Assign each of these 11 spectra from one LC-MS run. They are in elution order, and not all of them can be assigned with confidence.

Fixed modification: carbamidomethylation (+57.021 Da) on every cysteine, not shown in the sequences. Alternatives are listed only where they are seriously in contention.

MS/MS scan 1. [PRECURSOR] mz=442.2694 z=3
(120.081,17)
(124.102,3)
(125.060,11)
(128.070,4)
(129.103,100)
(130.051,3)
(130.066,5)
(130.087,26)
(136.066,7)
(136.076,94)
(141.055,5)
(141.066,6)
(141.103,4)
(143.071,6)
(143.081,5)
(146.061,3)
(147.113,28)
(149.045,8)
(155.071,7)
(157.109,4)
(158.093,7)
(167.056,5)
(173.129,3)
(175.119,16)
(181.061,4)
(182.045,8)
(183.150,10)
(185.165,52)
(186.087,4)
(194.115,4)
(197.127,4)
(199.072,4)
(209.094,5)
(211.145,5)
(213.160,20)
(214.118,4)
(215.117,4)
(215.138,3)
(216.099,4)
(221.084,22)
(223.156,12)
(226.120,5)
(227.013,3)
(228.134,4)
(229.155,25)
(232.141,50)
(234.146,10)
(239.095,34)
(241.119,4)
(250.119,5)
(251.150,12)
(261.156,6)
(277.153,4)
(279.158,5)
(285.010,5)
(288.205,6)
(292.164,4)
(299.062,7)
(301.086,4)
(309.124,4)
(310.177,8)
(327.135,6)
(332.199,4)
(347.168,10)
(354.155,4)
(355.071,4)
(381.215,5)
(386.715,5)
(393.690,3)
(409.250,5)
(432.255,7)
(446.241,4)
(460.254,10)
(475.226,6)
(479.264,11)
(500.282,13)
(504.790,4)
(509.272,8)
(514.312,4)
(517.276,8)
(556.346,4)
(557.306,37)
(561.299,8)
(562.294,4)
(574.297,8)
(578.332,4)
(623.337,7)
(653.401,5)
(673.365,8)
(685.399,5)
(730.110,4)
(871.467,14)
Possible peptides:
- LVLKGEKPLDGR - 99%
PTMs: none
Fragment ions: 175.119 y1 | 232.141 y2 | 347.168 y3 | 460.254 y4 | 557.306 y5 | 279.158 y5++ | 685.399 y6 | 871.467 y8 | 500.282 y9++ | 213.160 b2 | 157.109 y1-H2O | 158.093 y1-NH3 | 215.117 y2-NH3 | 185.165 a2

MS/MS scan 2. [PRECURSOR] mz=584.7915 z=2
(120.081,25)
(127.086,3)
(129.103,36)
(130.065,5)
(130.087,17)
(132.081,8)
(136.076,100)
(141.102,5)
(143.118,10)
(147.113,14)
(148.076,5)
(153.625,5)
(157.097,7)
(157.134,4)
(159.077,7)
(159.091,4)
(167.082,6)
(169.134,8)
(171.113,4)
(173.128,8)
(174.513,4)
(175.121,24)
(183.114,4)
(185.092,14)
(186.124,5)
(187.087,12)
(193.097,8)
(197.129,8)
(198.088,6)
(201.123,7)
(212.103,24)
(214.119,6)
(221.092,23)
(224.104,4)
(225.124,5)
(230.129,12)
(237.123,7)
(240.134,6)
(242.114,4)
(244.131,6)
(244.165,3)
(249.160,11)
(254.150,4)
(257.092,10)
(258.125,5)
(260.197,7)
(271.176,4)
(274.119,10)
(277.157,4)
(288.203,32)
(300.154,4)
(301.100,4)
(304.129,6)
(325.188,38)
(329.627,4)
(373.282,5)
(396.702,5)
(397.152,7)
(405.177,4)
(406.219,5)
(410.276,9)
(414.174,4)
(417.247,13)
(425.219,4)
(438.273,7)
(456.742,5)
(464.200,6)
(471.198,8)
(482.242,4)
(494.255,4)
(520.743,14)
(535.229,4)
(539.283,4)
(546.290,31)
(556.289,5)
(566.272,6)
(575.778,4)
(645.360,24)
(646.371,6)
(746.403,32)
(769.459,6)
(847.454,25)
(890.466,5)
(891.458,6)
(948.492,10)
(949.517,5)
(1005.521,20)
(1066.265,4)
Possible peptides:
- YGTTTVEEIR - 90%
PTMs: none
Fragment ions: 175.121 y1 | 288.203 y2 | 417.247 y3 | 546.290 y4 | 645.360 y5 | 746.403 y6 | 847.454 y7 | 948.492 y8 | 1005.521 y9 | 221.092 b2 | 271.176 y2-NH3 | 494.255 y9-H2O++ | 304.129 b3-H2O | 405.177 b4-H2O | 193.097 a2 | 136.076 Y immonium

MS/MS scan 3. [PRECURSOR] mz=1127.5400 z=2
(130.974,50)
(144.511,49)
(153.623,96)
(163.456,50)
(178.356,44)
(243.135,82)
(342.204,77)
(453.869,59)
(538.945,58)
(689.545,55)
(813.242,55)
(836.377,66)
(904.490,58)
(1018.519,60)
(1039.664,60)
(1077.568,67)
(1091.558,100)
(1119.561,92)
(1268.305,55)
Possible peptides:
- EIVMANDM(ox)TITNSTIEQAQK isolated at M+1 - 70%
- EIVM(ox)ANDMTITNSTIEQAQK isolated at M+1 - 20%
Same sequence; the site is what is uncertain.
Fragment ions for the leading candidate: 904.490 y8 | 1018.519 y9 | 1119.561 y10 | 243.135 b2 | 342.204 b3

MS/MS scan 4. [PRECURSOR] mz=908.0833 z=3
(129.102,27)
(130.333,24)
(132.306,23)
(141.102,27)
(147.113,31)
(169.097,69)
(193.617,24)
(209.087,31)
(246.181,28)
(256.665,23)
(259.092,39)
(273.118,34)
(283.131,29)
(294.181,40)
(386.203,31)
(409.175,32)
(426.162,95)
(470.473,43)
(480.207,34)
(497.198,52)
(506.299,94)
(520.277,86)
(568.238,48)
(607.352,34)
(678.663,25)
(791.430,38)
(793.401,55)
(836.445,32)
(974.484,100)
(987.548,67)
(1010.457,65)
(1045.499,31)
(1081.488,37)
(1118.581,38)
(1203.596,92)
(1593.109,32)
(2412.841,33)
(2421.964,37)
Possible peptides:
- GSQLQQPLHEFSGACAGCGETPYVK isolated at M+1 - 85%
PTMs: only the fixed ones
Fragment ions: 147.113 y1 | 246.181 y2 | 506.299 y4 | 607.352 y5 | 793.401 y7 | 1010.457 y9 | 1081.488 y10 | 273.118 b3 | 386.203 b4 | 129.102 y1-H2O

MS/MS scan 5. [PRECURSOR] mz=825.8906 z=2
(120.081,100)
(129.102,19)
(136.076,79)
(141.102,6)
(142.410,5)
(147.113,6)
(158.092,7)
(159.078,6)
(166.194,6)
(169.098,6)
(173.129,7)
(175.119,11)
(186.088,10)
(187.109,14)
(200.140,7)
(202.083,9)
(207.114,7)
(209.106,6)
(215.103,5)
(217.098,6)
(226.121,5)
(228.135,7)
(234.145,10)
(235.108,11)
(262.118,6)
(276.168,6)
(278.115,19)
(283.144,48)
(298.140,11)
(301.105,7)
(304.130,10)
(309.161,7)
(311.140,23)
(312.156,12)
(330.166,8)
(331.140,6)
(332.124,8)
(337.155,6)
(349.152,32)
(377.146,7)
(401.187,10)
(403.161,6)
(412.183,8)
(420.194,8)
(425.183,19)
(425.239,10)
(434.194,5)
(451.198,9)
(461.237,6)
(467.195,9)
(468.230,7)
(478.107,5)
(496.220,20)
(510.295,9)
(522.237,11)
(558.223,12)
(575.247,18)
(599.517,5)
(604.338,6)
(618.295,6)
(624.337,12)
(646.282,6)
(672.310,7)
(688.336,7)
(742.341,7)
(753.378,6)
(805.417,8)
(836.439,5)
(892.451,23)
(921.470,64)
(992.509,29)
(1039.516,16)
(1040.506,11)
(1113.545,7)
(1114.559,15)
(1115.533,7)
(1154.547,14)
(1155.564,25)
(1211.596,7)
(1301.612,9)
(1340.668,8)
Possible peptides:
- FSNFDFSSNTNITR isolated at M+1 - 90%
PTMs: none
Fragment ions: 175.119 y1 | 276.168 y2 | 604.338 y5 | 805.417 y7 | 892.451 y8 | 1039.516 y9 | 1154.547 y10 | 1301.612 y11 | 235.108 b2 | 349.152 b3 | 496.220 b4 | 158.092 y1-NH3 | 217.098 b2-H2O | 331.140 b3-H2O | 332.124 b3-NH3 | 207.114 a2 | 377.146 int(NFD) | 120.081 F immonium

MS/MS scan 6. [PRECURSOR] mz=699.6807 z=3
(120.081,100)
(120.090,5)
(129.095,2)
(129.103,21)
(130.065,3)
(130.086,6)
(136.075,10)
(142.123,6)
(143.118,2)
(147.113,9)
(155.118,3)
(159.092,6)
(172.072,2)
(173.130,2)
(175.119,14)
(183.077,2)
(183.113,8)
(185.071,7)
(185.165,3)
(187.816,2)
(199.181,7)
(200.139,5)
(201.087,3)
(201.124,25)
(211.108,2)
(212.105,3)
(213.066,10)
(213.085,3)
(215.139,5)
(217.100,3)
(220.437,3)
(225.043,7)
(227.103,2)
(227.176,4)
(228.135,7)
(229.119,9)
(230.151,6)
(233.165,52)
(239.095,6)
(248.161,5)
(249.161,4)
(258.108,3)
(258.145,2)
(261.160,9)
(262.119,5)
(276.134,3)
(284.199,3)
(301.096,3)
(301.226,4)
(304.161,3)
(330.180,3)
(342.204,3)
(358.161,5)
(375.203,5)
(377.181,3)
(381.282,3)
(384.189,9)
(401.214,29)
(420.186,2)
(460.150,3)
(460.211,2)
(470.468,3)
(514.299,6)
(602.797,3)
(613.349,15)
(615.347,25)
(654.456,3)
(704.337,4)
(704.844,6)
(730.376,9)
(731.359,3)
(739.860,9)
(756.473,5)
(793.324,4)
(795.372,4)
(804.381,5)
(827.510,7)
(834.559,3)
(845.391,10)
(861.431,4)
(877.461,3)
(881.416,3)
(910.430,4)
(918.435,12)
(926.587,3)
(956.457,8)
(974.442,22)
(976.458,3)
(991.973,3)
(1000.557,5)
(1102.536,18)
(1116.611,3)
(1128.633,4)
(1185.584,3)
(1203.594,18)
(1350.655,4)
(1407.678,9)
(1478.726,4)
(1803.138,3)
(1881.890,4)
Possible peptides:
- YLEVLASM(ox)ASKPAENTNNK isolated at M+1 - 40%
Fragment ions: 147.113 y1 | 261.160 y2 | 375.203 y3 | 1102.536 y10 | 1407.678 y13 | 704.337 y13++ | 1478.726 y14 | 739.860 y14++ | 910.430 y17++ | 861.431 b16++ | 918.435 b17++ | 129.103 y1-H2O | 130.086 y1-NH3 | 249.161 a2 | 136.075 Y immonium | 704.844 y13++ M+1

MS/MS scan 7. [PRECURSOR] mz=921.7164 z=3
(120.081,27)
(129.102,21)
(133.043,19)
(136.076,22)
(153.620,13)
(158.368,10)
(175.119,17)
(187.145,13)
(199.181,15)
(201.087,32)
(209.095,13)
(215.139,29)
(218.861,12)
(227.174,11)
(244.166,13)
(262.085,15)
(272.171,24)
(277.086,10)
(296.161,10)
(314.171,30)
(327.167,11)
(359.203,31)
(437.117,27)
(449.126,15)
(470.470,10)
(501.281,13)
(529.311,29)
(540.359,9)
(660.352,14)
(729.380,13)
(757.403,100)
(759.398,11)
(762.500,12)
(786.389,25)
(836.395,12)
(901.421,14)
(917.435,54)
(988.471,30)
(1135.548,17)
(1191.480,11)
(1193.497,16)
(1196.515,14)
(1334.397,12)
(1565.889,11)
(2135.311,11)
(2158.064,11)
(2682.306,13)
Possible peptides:
- EAIICCQCGVCEM(ox)FACPMGLSPR isolated at M+1 - 99%
PTMs: oxidation on M13
Fragment ions: 175.119 y1 | 272.171 y2 | 359.203 y3 | 529.311 y5 | 660.352 y6 | 757.403 y7 | 917.435 y8 | 988.471 y9 | 1135.548 y10 | 201.087 b2 | 314.171 b3 | 296.161 b3-H2O | 199.181 int(II-CO) | 227.174 int(II) | 277.086 int(EM(ox)) | 437.117 int(CEM(ox)) | 449.126 int(CCQ) | 120.081 F immonium | 133.043 C(cam) immonium

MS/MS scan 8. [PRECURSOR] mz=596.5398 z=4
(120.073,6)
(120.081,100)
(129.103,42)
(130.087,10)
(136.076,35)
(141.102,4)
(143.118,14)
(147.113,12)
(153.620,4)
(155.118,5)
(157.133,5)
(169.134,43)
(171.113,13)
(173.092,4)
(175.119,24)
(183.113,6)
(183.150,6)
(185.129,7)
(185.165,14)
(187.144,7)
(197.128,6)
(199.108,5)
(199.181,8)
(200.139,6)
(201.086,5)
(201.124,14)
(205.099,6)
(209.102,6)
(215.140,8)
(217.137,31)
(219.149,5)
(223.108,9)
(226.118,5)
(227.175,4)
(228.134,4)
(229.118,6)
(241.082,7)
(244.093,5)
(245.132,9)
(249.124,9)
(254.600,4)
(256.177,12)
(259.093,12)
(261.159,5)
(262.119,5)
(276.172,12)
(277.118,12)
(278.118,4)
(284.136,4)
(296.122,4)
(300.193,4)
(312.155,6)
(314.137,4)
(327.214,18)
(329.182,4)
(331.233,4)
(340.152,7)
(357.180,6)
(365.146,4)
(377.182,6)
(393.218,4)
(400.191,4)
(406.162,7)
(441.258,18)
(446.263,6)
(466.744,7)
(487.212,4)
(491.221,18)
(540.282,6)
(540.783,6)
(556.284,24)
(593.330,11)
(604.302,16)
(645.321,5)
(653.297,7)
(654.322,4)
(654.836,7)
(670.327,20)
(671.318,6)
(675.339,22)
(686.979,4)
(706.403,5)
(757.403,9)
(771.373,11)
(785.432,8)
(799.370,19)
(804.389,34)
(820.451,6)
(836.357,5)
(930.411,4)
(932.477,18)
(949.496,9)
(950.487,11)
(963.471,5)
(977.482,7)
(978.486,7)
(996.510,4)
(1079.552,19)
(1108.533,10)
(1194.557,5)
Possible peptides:
- RVANDNEFEEVFKEALNSDR isolated at M+1 - 99%
PTMs: none
Fragment ions: 175.119 y1 | 377.182 y3 | 491.221 y4 | 604.302 y5 | 675.339 y6 | 804.389 y7 | 932.477 y8 | 466.744 y8++ | 1079.552 y9 | 540.282 y9++ | 256.177 b2 | 327.214 b3 | 441.258 b4 | 556.284 b5 | 670.327 b6 | 799.370 b7 | 400.191 b7++ | 645.321 y11-H2O++ | 653.297 b6-NH3 | 771.373 a7 | 329.182 int(KEA) | 406.162 int(EFE) | 120.081 F immonium | 540.783 y9++ M+1

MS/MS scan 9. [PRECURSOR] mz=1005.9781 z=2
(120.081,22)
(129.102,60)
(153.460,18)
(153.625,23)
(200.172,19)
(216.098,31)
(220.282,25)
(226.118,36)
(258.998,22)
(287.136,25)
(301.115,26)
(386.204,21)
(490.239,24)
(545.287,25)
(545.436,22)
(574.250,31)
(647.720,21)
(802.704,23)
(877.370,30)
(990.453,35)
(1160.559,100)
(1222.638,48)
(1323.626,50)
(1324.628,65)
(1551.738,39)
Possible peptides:
- NTDKDIYGIIEEEWER isolated at M+1 - 99%
PTMs: none
Fragment ions: 490.239 y3 | 877.370 y6 | 990.453 y7 | 1160.559 y9 | 1323.626 y10 | 1551.738 y12 | 216.098 b2 | 574.250 b5 | 287.136 y2-NH3 | 1324.628 y10 M+1

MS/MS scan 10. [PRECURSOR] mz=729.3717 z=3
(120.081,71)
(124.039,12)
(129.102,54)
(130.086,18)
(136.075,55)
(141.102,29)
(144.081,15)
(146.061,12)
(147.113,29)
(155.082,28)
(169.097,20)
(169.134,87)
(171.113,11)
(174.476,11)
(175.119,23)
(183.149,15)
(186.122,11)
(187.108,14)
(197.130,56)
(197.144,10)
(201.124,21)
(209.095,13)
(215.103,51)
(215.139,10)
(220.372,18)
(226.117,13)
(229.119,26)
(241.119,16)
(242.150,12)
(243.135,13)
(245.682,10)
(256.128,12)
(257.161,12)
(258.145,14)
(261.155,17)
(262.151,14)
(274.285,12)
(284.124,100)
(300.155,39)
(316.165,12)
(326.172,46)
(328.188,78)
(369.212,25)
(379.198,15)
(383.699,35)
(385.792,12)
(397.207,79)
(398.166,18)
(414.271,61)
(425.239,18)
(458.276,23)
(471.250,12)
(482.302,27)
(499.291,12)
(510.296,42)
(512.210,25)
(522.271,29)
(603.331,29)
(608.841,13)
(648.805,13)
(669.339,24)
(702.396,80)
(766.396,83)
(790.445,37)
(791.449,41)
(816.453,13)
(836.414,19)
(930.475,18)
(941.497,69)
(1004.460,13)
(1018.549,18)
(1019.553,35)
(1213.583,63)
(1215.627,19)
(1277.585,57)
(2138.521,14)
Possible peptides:
- VDLAPGELLPADNNPFLM(ox)SR isolated at M+1 - 90%
PTMs: oxidation on M18
Fragment ions: 175.119 y1 | 262.151 y2 | 522.271 y4 | 669.339 y5 | 766.396 y6 | 383.699 y6++ | 1277.585 y11 | 215.103 b2 | 328.188 b3 | 458.276 y4-CH4SO | 326.172 y5-H2O++ | 702.396 y6-CH4SO | 930.475 y8-CH4SO | 836.414 y15-H2O++ | 187.108 a2 | 226.117 int(APG) | 284.124 int(PGE) | 300.155 int(DLA) | 397.207 int(DLAP) | 398.166 int(PADN) | 510.296 int(PGELL) | 512.210 int(PADNN) | 120.081 F immonium

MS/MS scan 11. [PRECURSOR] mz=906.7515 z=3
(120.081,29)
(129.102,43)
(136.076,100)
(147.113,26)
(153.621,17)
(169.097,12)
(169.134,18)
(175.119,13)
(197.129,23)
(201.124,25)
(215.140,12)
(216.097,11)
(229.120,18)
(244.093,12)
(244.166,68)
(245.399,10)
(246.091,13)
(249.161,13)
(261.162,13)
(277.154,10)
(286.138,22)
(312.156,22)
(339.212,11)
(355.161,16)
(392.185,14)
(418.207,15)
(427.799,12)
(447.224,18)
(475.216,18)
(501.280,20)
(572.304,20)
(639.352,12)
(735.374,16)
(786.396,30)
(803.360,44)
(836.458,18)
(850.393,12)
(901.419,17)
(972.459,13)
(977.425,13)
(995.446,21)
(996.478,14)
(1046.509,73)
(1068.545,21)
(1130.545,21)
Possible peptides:
- LYDFINDNPMVEGYPVDYVNDPK isolated at M+1 - 90%
PTMs: none
Fragment ions: 147.113 y1 | 244.166 y2 | 572.304 y5 | 735.374 y6 | 850.393 y7 | 1046.509 y9 | 277.154 b2 | 392.185 b3 | 995.446 b8 | 129.102 y1-H2O | 249.161 a2 | 169.134 int(PV-CO) | 197.129 int(PV) | 201.124 int(VE-CO) | 229.120 int(VE) | 286.138 int(VEG) | 312.156 int(PVD) | 475.216 int(YPVD) | 120.081 F immonium | 136.076 Y immonium

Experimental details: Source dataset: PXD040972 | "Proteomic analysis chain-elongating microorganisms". Cell pellets lysed by bead beating in TEAB/NaDOC/B-PER, TCA precipitation, reduction, alkylation, trypsin digestion, HLB SPE; nanoLC C18 (EASY-nLC 1200) with Q Exactive Plus Orbitrap, DDA top 10, label-free quantification. The sample: organism: Clostridium kluyveri-dominated enrichment culture; material: cell pellet; medium: mineral medium. Proteolysis: trypsin. For these spectra the fragmentation method was HCD.